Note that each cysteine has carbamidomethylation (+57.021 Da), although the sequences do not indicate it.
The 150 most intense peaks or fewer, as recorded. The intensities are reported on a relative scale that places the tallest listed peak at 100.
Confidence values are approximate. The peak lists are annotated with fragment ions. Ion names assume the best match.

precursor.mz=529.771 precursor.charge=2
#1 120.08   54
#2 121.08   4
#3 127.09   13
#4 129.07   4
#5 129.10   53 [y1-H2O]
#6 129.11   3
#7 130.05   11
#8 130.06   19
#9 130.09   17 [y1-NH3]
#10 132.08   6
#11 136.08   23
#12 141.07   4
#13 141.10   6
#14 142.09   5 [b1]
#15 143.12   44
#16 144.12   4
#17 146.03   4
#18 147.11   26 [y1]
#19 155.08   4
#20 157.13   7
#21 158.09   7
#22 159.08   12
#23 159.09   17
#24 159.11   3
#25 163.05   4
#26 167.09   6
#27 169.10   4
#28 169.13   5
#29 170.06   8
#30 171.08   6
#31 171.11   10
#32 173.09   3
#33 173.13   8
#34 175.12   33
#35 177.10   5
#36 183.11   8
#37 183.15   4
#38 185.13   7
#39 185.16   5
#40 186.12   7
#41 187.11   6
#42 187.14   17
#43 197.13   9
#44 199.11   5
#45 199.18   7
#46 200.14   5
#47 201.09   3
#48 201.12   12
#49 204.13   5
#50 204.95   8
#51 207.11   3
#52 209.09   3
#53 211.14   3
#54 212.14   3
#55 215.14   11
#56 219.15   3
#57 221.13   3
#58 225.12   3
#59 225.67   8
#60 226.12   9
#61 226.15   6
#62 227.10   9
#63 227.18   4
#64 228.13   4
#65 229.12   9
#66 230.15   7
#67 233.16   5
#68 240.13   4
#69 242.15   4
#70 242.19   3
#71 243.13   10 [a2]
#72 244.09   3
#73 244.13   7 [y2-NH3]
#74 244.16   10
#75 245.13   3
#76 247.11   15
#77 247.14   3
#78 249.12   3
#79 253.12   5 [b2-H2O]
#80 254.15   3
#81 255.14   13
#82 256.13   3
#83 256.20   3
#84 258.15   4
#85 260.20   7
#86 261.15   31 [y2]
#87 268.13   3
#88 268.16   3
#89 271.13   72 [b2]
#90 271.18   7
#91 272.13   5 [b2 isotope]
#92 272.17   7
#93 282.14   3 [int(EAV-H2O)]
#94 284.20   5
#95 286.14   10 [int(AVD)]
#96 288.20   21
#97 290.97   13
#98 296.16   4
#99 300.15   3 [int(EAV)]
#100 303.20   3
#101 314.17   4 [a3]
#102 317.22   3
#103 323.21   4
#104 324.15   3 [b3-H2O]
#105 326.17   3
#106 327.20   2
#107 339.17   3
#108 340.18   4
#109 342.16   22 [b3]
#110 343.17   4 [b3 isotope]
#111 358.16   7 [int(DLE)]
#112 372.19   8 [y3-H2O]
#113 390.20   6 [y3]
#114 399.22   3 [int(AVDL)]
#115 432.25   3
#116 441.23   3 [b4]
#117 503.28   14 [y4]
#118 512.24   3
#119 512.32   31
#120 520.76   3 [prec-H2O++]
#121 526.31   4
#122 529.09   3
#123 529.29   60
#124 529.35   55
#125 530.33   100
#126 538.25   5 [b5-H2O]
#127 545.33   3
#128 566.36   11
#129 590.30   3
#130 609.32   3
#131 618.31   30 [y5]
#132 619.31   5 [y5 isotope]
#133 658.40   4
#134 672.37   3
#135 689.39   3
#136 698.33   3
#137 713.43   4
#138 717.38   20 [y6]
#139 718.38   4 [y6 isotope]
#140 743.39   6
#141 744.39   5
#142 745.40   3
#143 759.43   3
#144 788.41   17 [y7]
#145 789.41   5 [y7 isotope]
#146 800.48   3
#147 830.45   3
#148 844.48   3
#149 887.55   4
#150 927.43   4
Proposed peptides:
* [Formyl]-IEAVDLENK (80%)
* none of these (20%)
Precursor neutral mass: 1057.527 Da

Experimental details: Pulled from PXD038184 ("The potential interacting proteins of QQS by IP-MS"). organism=Arabidopsis thaliana. Conditions of this sample: material: anthers; time: flower stage 12-15; extract: immunoprecipitate. Proteins were cut into peptides with trypsin. Note that the data were acquired on LTQ with HCD fragmentation.